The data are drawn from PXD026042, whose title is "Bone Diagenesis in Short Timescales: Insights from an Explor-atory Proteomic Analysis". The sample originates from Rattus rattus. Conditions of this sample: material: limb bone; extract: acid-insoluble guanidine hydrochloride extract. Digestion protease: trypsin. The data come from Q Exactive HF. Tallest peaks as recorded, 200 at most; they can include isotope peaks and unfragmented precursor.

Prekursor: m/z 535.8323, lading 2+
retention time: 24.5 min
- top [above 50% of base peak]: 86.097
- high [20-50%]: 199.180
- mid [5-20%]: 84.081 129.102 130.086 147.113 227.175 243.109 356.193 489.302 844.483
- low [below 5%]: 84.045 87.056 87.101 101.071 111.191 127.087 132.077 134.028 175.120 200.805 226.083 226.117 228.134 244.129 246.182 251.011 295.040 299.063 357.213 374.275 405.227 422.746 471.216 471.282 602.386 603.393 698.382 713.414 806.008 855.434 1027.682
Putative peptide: ILNQIDKVK
How sure: 99%
Monoisotopic mass: 1069.6495 Da
Share of listed intensity explained: 84%
Bonds covered: 6 of 8
Source protein: Alpha-2-HS-glycoprotein (Ahsg, P24090)
Neutral mass: 1069.650 Da
Residues whose order the peaks leave open: N3-Q4
Fragment assignments: immonium L/I 86.097, a2 199.180, y1-18 129.102, int NQ 243.109, immonium K-17 84.081, b2 227.175, y7 844.483, int LNQ 356.193, y4 489.302, y1 147.113, y1-17 130.086, int DK 244.129, y3 374.275, y6-17^2 357.213, y7^2 422.746, int NQID 471.216, int LN 228.134, y5 602.386, immonium Q 101.071, immonium N 87.056, y6-17 713.414, immonium L/I+i 87.101, immonium Q-17 84.045, y5+i 603.393, y2 246.182